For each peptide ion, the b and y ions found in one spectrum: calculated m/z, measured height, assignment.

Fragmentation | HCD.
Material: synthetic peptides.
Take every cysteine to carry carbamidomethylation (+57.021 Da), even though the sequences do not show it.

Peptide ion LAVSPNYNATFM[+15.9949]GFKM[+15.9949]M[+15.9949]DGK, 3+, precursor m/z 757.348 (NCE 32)
147.113 55 y1+
185.128 999 b2+
204.134 211 y2+
284.197 256 b3+
319.161 44 y3+
371.229 217 b4+
444.701 13 y7++
466.197 28 y4+
620.264 18 y10++
670.788 59 y11++
706.306 59 y12++
741.327 23 y6+
763.328 116 y13++
844.859 158 y14++
901.881 111 y15++
945.417 135 y8+
950.407 409 y16++
993.923 242 y17++
1043.458 65 y18++
1092.452 26 y9+
1239.521 22 y10+
1340.568 20 y11+

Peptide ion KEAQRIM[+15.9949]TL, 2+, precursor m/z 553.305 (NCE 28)
132.102 64 y1+
233.150 123 y2+
258.145 103 b2+
329.182 76 b3+
437.234 150 b7++
487.758 171 b8++
613.342 82 b5+
649.370 161 y5+
777.429 195 y6+
848.466 999 y7+
873.461 121 b7+
977.508 924 y8+

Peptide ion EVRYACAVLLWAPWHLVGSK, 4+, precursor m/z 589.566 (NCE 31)
147.113 58 y1+
229.118 16 b2+
234.145 28 y2+
291.166 133 y3+
320.692 18 y6++
385.219 19 b3+
390.179 108 b6++
390.235 100 y4+
394.214 14 y10+++
413.732 60 y7++
425.697 220 b7++
431.908 21 y11+++
462.259 999 y8++
475.232 104 b8++
497.777 445 y9++
503.319 110 y5+
531.774 37 b9++
548.283 14 b4+
590.817 332 y10++
619.320 78 b5+
640.378 220 y6+
647.359 246 y11++
681.355 15 b11++
703.901 143 y12++
709.716 7 y18+++
753.435 22 y13++
779.350 140 b6+
788.954 5 y14++
826.457 122 y7+
850.388 689 b7+
904.487 20 y16++
923.510 859 y8+
949.456 434 b8+
994.547 314 y9+
1062.540 168 b9+
1175.624 40 b10+
1180.626 103 y10+
1293.710 5 y11+

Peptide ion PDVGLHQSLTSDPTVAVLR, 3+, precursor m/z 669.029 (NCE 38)
175.119 216 y1+
213.087 398 b2+
288.203 56 y2+
312.155 64 b3+
369.177 36 b4+
374.193 120 b7++
378.242 155 y7++
387.271 93 y3+
417.709 194 b8++
458.309 390 y4+
474.251 15 b9++
482.261 45 b5+
557.377 363 y5+
568.291 18 b11++
619.320 156 b6+
625.804 16 b12++
658.425 327 y6+
747.378 74 b7+
755.477 999 y7+
762.412 21 y14++
834.410 95 b8+
870.504 73 y8+
947.495 40 b9+
957.536 112 y9+
1048.542 31 b10+
1058.584 95 y10+
1135.574 27 b11+
1171.668 27 y11+
1250.601 49 b12+
1258.700 57 y12+
1386.759 16 y13+

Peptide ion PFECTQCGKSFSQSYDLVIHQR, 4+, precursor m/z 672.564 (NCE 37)
175.119 300 y1+
218.134 81 y5+++
220.622 221 y3++
245.128 275 b2+
277.164 95 y4++
303.178 266 y2+
374.171 213 b3+
383.240 60 y6++
440.236 639 y3+
534.202 95 b4+
553.320 999 y4+
652.389 570 y5+
715.297 38 b12++
765.473 300 y6+
779.327 37 b13++
790.397 39 y13++
880.500 357 y7+
923.339 70 b7+
961.888 87 b16++
1043.563 157 y8+
1130.595 168 y9+
1345.686 52 y11+

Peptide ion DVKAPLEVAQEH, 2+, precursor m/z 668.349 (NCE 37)
156.077 999 y1+
215.103 142 b2+
285.119 269 y2+
343.198 108 b3+
377.211 9 b7++
413.178 205 y3+
414.235 911 b4+
426.745 10 b8++
461.735 218 y8++
484.215 544 y4+
497.254 28 y9++
511.287 65 b5+
561.301 59 y10++
583.283 291 y5+
624.372 13 b6+
712.326 214 y6+
753.414 46 b7+
825.410 117 y7+
852.483 13 b8+
922.463 635 y8+
993.500 185 y9+
1051.578 7 b10+
1121.595 32 y10+

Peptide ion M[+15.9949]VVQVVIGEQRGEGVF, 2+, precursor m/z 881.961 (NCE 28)
166.086 50 y1+
247.111 709 b2+
265.155 16 y2+
322.176 9 y3+
346.180 999 b3+
474.238 414 b4+
573.307 444 b5+
628.345 22 b11++
664.341 76 y6+
672.375 220 b6+
749.888 29 b14++
785.459 71 b7+
792.400 178 y7+
799.422 9 b15++
842.480 13 b8+
921.442 114 y8+
971.523 7 b9+
978.464 955 y9+
1091.548 637 y10+
1190.616 726 y11+
1255.683 14 b11+
1289.685 330 y12+
1417.743 356 y13+
1441.747 6 b13+
1498.768 14 b14+
1516.812 175 y14+

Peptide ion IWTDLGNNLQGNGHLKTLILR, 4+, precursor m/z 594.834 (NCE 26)
175.119 51 y1+
288.203 14 y2+
300.171 250 b2+
372.261 17 y6++
401.218 39 b3+
401.287 24 y3+
450.605 39 y12+++
488.300 50 y13+++
497.332 17 y8++
516.245 63 b4+
525.843 36 y9++
526.314 34 y14+++
564.329 29 y15+++
582.864 25 y10++
583.336 43 y16+++
611.375 910 y11++
615.419 41 y5+
621.030 102 y17+++
629.329 77 b5+
659.350 15 b18+++
675.404 999 y12++
686.351 39 b6+
693.055 303 y19+++
731.946 281 y13++
743.514 25 y6+
755.082 58 y20+++
788.968 111 y14++
800.394 49 b7+
845.989 49 y15++
856.598 15 y7+
874.500 110 y16++
914.437 182 b8+
931.042 52 y17++
988.555 20 y18++
1027.521 22 b9+

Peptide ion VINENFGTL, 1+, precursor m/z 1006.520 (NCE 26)
213.160 82 b2+
327.203 218 b3+
437.239 92 y4+
456.245 253 b4+
551.282 289 y5+
570.288 508 b5+
680.325 85 y6+
717.357 999 b6+
774.378 175 b7+
794.368 229 y7+
875.426 269 b8+
907.452 49 y8+

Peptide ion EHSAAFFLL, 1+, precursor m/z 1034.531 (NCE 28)
245.186 23 y2+
267.109 281 b2+
354.141 180 b3+
392.254 14 y3+
425.178 231 b4+
496.215 692 b5+
539.323 17 y4+
643.283 934 b6+
681.397 14 y6+
768.429 38 y7+
790.352 999 b7+
903.436 710 b8+
905.488 38 y8+

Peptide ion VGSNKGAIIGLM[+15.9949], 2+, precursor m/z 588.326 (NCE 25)
157.097 26 b2+
166.053 999 y1+
244.129 9 b3+
279.137 213 y2+
336.159 530 y3+
358.172 18 b4+
420.751 8 b9++
449.243 399 y4+
486.267 46 b5+
505.803 37 b11++
510.281 16 y10++
538.792 27 y11++
543.289 18 b6+
562.327 75 y5+
614.326 107 b7+
633.364 4 y6+
690.385 33 y7+
727.410 376 b8+
818.480 18 y8+
840.494 650 b9+
897.515 365 b10+
932.523 21 y9+
1010.599 533 b11+
1019.555 32 y10+
1076.577 62 y11+